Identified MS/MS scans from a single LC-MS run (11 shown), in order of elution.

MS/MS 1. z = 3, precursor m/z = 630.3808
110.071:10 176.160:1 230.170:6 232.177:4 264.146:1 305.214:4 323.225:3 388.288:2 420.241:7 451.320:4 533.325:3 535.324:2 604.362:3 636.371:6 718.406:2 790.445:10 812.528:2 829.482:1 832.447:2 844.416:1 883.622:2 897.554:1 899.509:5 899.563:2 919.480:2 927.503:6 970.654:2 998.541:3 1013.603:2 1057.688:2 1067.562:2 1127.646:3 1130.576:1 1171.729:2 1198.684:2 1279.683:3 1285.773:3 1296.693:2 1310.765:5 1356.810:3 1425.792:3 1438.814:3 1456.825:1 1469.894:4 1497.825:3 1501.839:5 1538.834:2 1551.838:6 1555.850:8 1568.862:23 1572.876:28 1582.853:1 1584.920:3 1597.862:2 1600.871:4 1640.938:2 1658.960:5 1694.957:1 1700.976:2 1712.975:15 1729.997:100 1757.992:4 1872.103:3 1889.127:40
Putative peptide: (tmtpro)-DLANNSSK(tmtpro)K(tmtpro)
Probability: 90%
Organism: Rattus norvegicus
Neutral mass: 1888.121 Da
Marked peaks: 1889.127 (parent), 420.241 (b1), 451.320 (y1), 1469.894 (y8), 305.214 (intact tag), 1356.810 (y7), 604.362 (b3), 533.325 (b2), 1438.814 (b8), 1285.773 (y6), 1057.688 (y4), 718.406 (b4), 832.447 (b5), 970.654 (y3), 919.480 (b6), 1171.729 (y5), 883.622 (y2)

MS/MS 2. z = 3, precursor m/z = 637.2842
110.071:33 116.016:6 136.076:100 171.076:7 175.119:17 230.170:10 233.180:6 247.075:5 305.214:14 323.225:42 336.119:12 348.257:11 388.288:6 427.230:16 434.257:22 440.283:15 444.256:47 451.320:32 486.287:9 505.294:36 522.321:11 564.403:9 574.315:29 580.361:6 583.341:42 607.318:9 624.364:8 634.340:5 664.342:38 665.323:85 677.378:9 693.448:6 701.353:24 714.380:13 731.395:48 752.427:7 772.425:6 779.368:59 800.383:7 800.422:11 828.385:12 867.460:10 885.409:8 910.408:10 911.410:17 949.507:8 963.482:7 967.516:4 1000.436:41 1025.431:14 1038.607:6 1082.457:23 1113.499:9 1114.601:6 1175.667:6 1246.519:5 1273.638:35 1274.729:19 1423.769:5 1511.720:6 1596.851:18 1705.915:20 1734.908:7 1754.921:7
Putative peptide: (tmtpro)-EAC(cam)YGDMDGYP(ox)GVR
Probability: 99%
Organism: Rattus norvegicus
Neutral mass: 1908.831 Da
Marked peaks: 136.076 (imm. Y), 665.323 (b3), 779.368 (y7), 444.256 (y4), 1000.436 (b6), 664.342 (y6), 505.294 (b2), 1082.457 (y10), 434.257 (b1), 175.119 (y1), 427.230 (y4-NH3), 305.214 (intact tag), 1025.431 (y9), 828.385 (b4), 336.119 (int YGD), 910.408 (y8), 607.318 (y5), 885.409 (b5), 171.076 (int P(ox)G), 247.075 (int DM)

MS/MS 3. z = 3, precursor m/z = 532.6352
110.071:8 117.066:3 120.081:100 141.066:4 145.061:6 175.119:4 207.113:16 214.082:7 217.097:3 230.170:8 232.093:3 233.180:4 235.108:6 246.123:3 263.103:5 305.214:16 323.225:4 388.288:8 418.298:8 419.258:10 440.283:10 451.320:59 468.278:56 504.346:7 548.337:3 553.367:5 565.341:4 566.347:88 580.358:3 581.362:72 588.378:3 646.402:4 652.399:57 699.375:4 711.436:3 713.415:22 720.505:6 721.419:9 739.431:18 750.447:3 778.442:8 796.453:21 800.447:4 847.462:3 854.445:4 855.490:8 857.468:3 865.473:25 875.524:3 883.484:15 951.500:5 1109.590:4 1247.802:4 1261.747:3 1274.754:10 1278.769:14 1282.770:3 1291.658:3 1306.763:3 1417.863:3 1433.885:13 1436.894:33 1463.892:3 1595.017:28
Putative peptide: (tmtpro)-YLASGSFDK(tmtpro)
Probability: 99%
Neutral mass: 1594.884 Da
Marked peaks: 120.081 (imm. F), 566.347 (y2), 581.362 (b2), 451.320 (y1), 652.399 (b3), 468.278 (b1), 865.473 (b6-H2O), 713.415 (y3), 796.453 (b5), 739.431 (b4), 207.113 (int SF-CO), 305.214 (intact tag), 883.484 (b6), 440.283 (a1), 721.419 (b4-H2O), 778.442 (b5-H2O), 855.490 (a6), 214.082 (int SGS-H2O), 235.108 (int SF), 145.061 (int SG), 553.367 (a2), 263.103 (int FD), 800.447 (y4), 711.436 (a4), 548.337 (y2-H2O), 857.468 (y5), 232.093 (int SGS), 117.066 (int SG-CO), 217.097 (int SF-H2O)

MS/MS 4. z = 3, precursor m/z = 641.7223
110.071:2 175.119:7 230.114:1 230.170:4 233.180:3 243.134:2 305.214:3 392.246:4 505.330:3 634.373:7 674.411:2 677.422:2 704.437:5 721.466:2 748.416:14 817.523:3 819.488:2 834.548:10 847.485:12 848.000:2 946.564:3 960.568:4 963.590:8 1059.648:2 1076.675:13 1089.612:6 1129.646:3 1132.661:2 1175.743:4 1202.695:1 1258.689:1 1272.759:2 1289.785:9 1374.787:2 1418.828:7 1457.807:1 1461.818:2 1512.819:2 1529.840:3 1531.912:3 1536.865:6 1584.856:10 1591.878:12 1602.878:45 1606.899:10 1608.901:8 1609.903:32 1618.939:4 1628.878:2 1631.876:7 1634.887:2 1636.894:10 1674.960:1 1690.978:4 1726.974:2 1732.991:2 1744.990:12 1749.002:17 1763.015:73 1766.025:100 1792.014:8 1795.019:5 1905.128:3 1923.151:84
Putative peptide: (tmtpro)-SLENVLEINK(tmtpro)R
Probability: 99%
Neutral mass: 1922.145 Da
Marked peaks: 1923.151 (parent), 748.416 (b4), 1076.675 (y6), 847.485 (b5), 834.548 (y4), 1289.785 (y8), 963.590 (y5), 634.373 (b3), 1418.828 (y9), 175.119 (y1), 1089.612 (b7), 704.437 (y3-NH3), 392.246 (b1), 1175.743 (y7), 960.568 (b6), 1531.912 (y10), 505.330 (b2), 305.214 (intact tag), 817.523 (y4-NH3), 946.564 (y5-NH3), 721.466 (y3), 1059.648 (y6-NH3), 1272.759 (y8-NH3), 819.488 (a5), 1202.695 (b8)

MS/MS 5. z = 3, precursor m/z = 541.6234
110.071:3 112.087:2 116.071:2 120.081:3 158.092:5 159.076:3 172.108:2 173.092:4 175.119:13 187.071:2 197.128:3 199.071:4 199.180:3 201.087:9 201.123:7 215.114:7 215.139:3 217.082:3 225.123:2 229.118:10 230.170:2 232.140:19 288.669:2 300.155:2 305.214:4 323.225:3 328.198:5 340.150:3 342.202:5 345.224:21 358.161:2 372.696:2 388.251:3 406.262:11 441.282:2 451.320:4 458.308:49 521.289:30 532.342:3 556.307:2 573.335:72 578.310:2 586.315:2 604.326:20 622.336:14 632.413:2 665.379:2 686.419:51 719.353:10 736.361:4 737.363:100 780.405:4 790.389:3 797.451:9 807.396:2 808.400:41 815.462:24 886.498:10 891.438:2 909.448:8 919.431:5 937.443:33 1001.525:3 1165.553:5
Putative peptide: (tmtpro)-TDTDAELDLIGR
Probability: 99%
Organism: Rattus norvegicus
Neutral mass: 1621.848 Da
Marked peaks: 737.363 (b4), 573.335 (y5), 686.419 (y6), 458.308 (y4), 808.400 (b5), 937.443 (b6), 521.289 (b2), 815.462 (y7), 345.224 (y3), 604.326 (b3-H2O), 232.140 (y2), 622.336 (b3), 175.119 (y1), 406.262 (b1), 229.118 (int LD), 886.498 (y8), 719.353 (b4-H2O), 797.451 (y7-H2O), 201.087 (int AE), 909.448 (a6), 201.123 (int LD-CO), 215.114 (y2-NH3), 342.202 (int LDL), 328.198 (y3-NH3), 919.431 (b6-H2O), 1165.553 (b8), 158.092 (y1-NH3), 780.405 (a5), 199.071 (int DT-H2O), 173.092 (int AE-CO), 305.214 (intact tag), 790.389 (b5-H2O), 159.076 (int DA-CO), 217.082 (int DT), 340.150 (int ELD-H2O), 1001.525 (y9), 187.071 (int DA), 556.307 (y5-NH3), 358.161 (int ELD), 112.087 (imm. R-NH3), 441.282 (y4-NH3)

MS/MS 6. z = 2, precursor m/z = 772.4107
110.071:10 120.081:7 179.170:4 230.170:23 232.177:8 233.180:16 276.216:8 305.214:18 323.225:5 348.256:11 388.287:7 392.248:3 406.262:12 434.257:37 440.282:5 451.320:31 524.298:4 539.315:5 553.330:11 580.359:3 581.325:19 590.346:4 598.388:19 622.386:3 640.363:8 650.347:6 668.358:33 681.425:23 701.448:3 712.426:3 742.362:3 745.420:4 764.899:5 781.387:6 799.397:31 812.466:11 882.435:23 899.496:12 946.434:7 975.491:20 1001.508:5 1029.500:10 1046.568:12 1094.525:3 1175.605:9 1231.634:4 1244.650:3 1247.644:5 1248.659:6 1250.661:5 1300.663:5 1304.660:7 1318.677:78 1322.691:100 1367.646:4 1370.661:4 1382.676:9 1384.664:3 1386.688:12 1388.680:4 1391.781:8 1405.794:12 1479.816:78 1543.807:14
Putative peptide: (tmtpro)-EFSMM(ox)FK(tmtpro)
Probability: 99%
Neutral mass: 1542.807 Da
Marked peaks: 434.257 (b1), 668.358 (b3), 799.397 (b4), 451.320 (y1), 882.435 (b5-CH4SO), 681.425 (y3-CH4SO), 598.388 (y2), 581.325 (b2), 305.214 (intact tag), 1543.807 (parent), 899.496 (y5-CH4SO), 406.262 (a1), 1046.568 (y6-CH4SO), 553.330 (a2), 812.466 (y4-CH4SO), 1029.500 (b6-CH4SO), 640.363 (a3), 120.081 (imm. F), 946.434 (b5), 650.347 (b3-H2O), 781.387 (b4-H2O), 745.420 (y3)

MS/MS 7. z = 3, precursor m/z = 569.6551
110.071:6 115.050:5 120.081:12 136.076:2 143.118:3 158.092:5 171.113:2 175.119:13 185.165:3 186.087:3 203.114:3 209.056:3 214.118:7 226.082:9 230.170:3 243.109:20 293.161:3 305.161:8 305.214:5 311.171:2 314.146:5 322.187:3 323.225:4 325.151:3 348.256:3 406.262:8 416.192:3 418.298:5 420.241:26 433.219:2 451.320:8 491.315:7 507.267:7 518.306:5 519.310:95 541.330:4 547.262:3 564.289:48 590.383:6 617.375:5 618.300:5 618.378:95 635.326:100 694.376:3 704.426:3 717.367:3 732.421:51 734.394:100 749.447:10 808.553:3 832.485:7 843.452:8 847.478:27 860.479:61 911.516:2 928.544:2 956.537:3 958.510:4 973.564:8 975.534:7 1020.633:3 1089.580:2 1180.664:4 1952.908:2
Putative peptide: (tmtpro)-DVVNQLVAGGQFR
Probability: 99%
Organism: Rattus norvegicus
Neutral mass: 1705.943 Da
Marked peaks: 734.394 (y7), 635.326 (y6), 519.310 (b2), 618.378 (b3), 860.479 (b5), 732.421 (b4), 564.289 (y5), 847.478 (y8), 420.241 (b1), 243.109 (int NQ), 175.119 (y1), 120.081 (imm. F), 973.564 (b6), 305.161 (y2-NH3), 843.452 (b5-NH3), 214.118 (int VN), 507.267 (y4), 832.485 (a5), 975.534 (y9), 491.315 (a2), 590.383 (a3), 618.300 (y6-NH3), 115.050 (int GG), 305.214 (intact tag), 158.092 (y1-NH3), 314.146 (int AGGQ), 958.510 (y9-NH3), 717.367 (y7-NH3), 547.262 (y5-NH3), 186.087 (int GQ), 956.537 (b6-NH3), 704.426 (a4), 322.187 (y2), 143.118 (int VA-CO), 1089.580 (y10), 433.219 (y3-NH3), 171.113 (int VA)

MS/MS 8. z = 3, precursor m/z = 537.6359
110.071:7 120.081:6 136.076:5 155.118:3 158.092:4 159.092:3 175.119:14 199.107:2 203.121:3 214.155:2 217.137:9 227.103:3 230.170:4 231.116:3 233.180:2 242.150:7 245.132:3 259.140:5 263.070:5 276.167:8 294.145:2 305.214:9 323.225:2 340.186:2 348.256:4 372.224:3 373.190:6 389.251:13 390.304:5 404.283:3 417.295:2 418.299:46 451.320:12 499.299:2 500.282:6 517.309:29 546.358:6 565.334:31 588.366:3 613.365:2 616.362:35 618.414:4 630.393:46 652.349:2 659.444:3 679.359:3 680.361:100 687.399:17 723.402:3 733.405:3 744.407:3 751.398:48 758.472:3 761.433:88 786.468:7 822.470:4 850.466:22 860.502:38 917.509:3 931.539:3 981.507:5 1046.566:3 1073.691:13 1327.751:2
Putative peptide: (tmtpro)-LM(ox)DAVMLQLTR
Probability: 99%
Neutral mass: 1609.886 Da
Marked peaks: 680.361 (b3), 761.433 (y6), 751.398 (b4), 418.299 (b1), 630.393 (y5), 860.502 (y7), 616.362 (b3-CH4SO), 565.334 (b2), 517.309 (y4), 850.466 (b5), 687.399 (b4-CH4SO), 175.119 (y1), 389.251 (y3), 305.214 (intact tag), 217.137 (int ML-CO), 276.167 (y2), 242.150 (int LQ), 786.468 (b5-CH4SO), 500.282 (y4-NH3), 373.190 (int MLQ), 263.070 (int M(ox)D), 390.304 (a1), 259.140 (y2-NH3), 981.507 (b6), 822.470 (a5), 158.092 (y1-NH3), 723.402 (a4), 372.224 (y3-NH3), 917.509 (b6-CH4SO), 203.121 (int VM-CO), 1046.566 (y9), 744.407 (y6-NH3), 931.539 (y8), 245.132 (int ML), 231.116 (int VM), 613.365 (y5-NH3), 214.155 (int LQ-CO), 499.299 (y4-H2O)

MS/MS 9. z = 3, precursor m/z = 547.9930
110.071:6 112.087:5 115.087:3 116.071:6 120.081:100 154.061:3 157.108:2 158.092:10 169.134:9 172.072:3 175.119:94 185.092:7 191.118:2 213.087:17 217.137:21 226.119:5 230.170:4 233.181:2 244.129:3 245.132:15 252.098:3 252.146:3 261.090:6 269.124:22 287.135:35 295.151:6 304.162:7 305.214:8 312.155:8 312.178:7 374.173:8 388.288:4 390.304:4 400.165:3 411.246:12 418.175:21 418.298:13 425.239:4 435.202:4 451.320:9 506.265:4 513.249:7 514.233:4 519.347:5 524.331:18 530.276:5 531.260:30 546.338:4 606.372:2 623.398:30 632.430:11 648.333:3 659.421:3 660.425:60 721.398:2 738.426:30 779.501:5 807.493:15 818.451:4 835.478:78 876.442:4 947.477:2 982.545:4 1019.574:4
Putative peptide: (tmtpro)-LEIFPDVLVHR
Probability: 99%
Organism: Rattus norvegicus
Neutral mass: 1640.957 Da
Marked peaks: 120.081 (imm. F), 175.119 (y1), 835.478 (y7), 660.425 (b3), 623.398 (y5), 738.426 (y6), 524.331 (y4), 213.087 (int PD), 807.493 (b4), 418.298 (b1), 411.246 (y3), 632.430 (a3), 158.092 (y1-NH3), 312.155 (int PDV), 305.214 (intact tag), 185.092 (int PD-CO), 312.178 (y2), 295.151 (y2-NH3), 110.071 (imm. H), 519.347 (a2), 112.087 (imm. R-NH3), 779.501 (a4), 982.545 (y8), 425.239 (int PDVL), 390.304 (a1), 1019.574 (b6), 818.451 (y7-NH3), 721.398 (y6-NH3), 606.372 (y5-NH3), 157.108 (y1-H2O)

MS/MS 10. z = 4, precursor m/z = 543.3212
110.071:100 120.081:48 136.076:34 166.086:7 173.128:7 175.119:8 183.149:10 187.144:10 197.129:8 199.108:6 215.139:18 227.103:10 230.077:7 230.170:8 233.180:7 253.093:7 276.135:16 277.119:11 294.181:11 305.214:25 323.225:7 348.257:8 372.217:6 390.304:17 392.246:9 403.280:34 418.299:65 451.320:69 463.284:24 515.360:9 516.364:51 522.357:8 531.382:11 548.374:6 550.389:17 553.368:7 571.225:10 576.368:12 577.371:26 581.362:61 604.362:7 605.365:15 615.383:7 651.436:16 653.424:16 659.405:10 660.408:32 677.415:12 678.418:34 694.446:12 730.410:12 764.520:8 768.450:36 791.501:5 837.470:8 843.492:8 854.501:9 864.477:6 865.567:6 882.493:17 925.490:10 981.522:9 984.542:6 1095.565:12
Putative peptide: (tmtpro)-IYIGDDNPLTLTVK(tmtpro)
Probability: 99%
Organism: Rattus norvegicus
Neutral mass: 2169.256 Da
Marked peaks: 451.320 (y1), 418.299 (b1), 581.362 (b2), 136.076 (imm. Y), 305.214 (intact tag), 390.304 (a1), 550.389 (y2), 651.436 (y3), 1095.565 (b7), 694.446 (b3), 981.522 (b6), 764.520 (y4), 553.368 (a2), 865.567 (y5)

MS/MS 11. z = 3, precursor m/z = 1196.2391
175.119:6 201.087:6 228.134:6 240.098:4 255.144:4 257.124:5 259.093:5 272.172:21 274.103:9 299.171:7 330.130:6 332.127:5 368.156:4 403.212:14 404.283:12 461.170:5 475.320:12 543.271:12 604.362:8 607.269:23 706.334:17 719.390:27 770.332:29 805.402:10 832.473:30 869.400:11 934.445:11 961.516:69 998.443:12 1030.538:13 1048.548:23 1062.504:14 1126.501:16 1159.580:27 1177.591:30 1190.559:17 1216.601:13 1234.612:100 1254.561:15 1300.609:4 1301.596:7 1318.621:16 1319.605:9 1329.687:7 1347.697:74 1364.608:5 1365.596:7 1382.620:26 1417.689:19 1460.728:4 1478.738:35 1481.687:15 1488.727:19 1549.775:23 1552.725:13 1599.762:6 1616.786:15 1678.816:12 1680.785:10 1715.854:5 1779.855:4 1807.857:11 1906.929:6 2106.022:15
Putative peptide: (tmtpro)-VAEDLESEGLMAEEVQAVQQQEVYGM(ox)MPR
Probability: 90%
Other contenders: (tmtpro)-VAEDLESEGLMAEEVQAVQQQEVYGMM(ox)PR (prob. 10%)
Neutral mass: 3585.695 Da
Marked peaks for the first candidate: 1234.612 (b9), 1347.697 (b10), 961.516 (b6), 1478.738 (b11), 1177.591 (b8), 832.473 (b5), 770.332 (y6), 719.390 (b4), 1159.580 (b8-H2O), 1382.620 (y11), 607.269 (y5), 1048.548 (b7), 1549.775 (b12), 272.172 (y2), 1488.727 (y13-CH4SO), 1417.689 (y12-CH4SO), 706.334 (y6-CH4SO), 1190.559 (parent-NH3 3+), 1318.621 (y11-CH4SO), 1126.501 (y9), 1481.687 (y12), 1254.561 (y10), 2106.022 (b17), 1616.786 (y14-CH4SO), 1062.504 (y9-CH4SO), 403.212 (y3), 1552.725 (y13), 1030.538 (b7-H2O), 1216.601 (b9-H2O), 543.271 (y5-CH4SO), 404.283 (b1), 998.443 (y8), 1678.816 (b13), 475.320 (b2), 869.400 (y7), 934.445 (y8-CH4SO), 1807.857 (b14), 1680.785 (y14), 805.402 (y7-CH4SO), 274.103 (int SEG), 604.362 (b3), 299.171 (int VQA), 1329.687 (b10-H2O), 1365.596 (y11-NH3), 1906.929 (b15), 330.130 (int AEE), 175.119 (y1), 228.134 (int VQ), 201.087 (int AE), 332.127 (int MAE), 1715.854 (y15-CH4SO), 259.093 (int EE), 257.124 (int QQ), 461.170 (int MAEE), 1364.608 (y11-H2O), 1779.855 (y15), 1460.728 (b11-H2O), 255.144 (y2-NH3)

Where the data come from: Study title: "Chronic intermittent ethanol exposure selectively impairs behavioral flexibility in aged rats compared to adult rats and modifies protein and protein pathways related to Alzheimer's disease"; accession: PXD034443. The sample is from Rattus norvegicus. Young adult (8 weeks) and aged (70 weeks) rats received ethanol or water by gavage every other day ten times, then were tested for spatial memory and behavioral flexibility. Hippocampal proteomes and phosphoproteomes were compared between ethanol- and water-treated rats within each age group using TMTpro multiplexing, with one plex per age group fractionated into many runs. Sample details: material: hippocampus; time: aged (70 weeks old at start); tmt mix: ethanol gavage and water gavage rats; fraction: 10. Digested with trypsin. The mass spectrometer was Q Exactive HF.